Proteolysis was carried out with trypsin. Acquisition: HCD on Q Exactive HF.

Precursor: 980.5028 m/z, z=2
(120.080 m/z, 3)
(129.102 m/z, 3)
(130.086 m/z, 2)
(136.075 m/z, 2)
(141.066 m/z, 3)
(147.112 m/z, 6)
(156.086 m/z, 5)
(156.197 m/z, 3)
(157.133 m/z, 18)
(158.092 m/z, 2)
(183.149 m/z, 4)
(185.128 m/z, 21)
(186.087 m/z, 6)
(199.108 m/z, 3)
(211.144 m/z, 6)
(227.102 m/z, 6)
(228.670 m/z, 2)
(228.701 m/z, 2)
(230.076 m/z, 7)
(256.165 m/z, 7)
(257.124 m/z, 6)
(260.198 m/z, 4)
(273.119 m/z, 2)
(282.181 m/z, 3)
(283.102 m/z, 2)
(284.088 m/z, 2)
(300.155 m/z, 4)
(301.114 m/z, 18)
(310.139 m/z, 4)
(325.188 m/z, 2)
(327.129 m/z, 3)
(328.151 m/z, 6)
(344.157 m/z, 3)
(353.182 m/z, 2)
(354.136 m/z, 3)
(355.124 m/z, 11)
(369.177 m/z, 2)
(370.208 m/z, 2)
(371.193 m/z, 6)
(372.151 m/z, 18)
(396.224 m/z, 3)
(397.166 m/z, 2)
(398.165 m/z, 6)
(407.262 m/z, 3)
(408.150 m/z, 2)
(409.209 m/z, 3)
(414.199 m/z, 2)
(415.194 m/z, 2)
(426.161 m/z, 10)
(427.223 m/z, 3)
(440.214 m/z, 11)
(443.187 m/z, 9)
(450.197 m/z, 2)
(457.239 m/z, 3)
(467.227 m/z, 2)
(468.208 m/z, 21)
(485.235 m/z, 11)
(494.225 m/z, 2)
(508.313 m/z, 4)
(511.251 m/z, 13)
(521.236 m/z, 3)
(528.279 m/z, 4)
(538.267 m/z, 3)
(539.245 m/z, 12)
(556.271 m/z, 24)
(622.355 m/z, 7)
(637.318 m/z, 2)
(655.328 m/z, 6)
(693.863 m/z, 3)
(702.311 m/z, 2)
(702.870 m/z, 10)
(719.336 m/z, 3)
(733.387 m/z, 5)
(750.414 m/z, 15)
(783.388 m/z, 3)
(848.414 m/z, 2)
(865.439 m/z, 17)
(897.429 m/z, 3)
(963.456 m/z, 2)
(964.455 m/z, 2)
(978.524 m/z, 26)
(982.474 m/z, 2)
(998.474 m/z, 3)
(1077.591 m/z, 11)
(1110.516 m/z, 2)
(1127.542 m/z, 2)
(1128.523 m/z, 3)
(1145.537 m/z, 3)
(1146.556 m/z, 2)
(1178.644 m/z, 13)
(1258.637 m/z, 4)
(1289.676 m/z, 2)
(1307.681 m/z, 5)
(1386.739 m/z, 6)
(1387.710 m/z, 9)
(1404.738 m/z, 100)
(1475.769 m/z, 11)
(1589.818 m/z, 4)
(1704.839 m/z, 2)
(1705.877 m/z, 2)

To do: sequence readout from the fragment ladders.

Converting the precursor at m/z 980.5028 (2+) to neutral mass gives 1958.991 Da.

y series | from C-terminus | start H2O + H+ (19.018):
y1 147.112: +128.094 = K
y2 260.198: +113.086 = L/I
y3 407.262: +147.064 = F
y4 508.313: +101.051 = T
y5 622.355: +114.042 = N
y6 750.414: +128.059 = Q
y7 865.439: +115.025 = D
y8 978.524: +113.085 = L/I
y9 1077.591: +99.067 = V
y10 1178.644: +101.053 = T
y11 1307.681: +129.037 = E
y12 1404.738: +97.057 = P
y13 1475.769: +71.031 = A
y14 1589.818: +114.049 = N
y15 1704.839: +115.021 = D
Last y ion to MH+: 255.16 = a gap that may be R + V (this step gives no order)

The b ions, taken from the N-terminus, build up from a proton (1.007):
b2 185.128: +184.121 = a gap that may be A + L/I (this step gives no order)
b3 256.165: +71.037 = A
b4 371.193: +115.028 = D
b5 485.235: +114.042 = N
b6 556.271: +71.036 = A
b? 982.474: +426.203 = a stretch that the mass alone does not identify

Partial sequence: <gap 184.121>ADNAPETVLDQNTFLK. L stands for leucine or isoleucine, which have the same mass.

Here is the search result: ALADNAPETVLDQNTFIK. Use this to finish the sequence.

The gap of 184.121 is AL, calculated 184.121.
Peptide mass: 1958.995 Da (calculated).

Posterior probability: 0.99
What each peak is:
- immonium F, 120.080
- y1-H2O, 129.102
- y1-NH3, 130.086
- y1, 147.112
- a2, 157.133
- internal-NA-CO, 158.092
- b2, 185.128
- internal-NA, 186.087
- internal-PE-CO, 199.108
- internal-PE, 227.102
- internal-DN, 230.076
- b3, 256.165
- y2, 260.198
- internal-LAD, 300.155
- internal-ADN, 301.114
- internal-PET-H2O, 310.139
- internal-PET, 328.151
- internal-QNT, 344.157
- b4-H2O, 353.182
- b4, 371.193
- internal-ADNA, 372.151
- internal-DNAP, 398.165
- y3, 407.262
- internal-LADN, 414.199
- a5, 457.239
- b5-H2O, 467.227
- b5-NH3, 468.208
- b5, 485.235
- y4, 508.313
- a6, 528.279
- b6-H2O, 538.267
- b6-NH3, 539.245
- b6, 556.271
- y5, 622.355
- internal-PETVLD, 655.328
- y12-H2O++, 693.863
- y12++, 702.870
- y6-NH3, 733.387
- y6, 750.414
- y7-NH3, 848.414
- y7, 865.439
- y8, 978.524
- b10, 982.474
- y9, 1077.591
- y10, 1178.644
- y11-H2O, 1289.676
- y11, 1307.681
- y12-NH3, 1387.710
- y12, 1404.738
- y13, 1475.769
- y14, 1589.818
- y15, 1704.839